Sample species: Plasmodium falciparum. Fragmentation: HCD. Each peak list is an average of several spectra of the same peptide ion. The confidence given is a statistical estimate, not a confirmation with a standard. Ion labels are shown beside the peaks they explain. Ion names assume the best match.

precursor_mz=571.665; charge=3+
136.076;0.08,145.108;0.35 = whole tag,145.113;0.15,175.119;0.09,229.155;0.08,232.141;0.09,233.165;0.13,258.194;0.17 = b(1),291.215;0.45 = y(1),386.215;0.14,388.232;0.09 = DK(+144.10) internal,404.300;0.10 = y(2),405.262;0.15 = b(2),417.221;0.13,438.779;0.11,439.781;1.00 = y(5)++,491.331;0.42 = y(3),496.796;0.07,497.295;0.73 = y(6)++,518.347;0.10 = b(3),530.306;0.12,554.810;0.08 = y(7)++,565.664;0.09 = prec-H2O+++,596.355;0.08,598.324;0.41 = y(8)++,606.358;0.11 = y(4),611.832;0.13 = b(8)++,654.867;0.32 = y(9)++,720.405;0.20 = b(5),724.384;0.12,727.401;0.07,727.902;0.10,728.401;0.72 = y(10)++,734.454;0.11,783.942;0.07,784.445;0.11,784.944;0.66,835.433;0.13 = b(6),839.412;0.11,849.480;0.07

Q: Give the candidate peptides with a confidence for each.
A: (+144.10)-IFISDDK(+144.10)DSLK(+144.10), 99%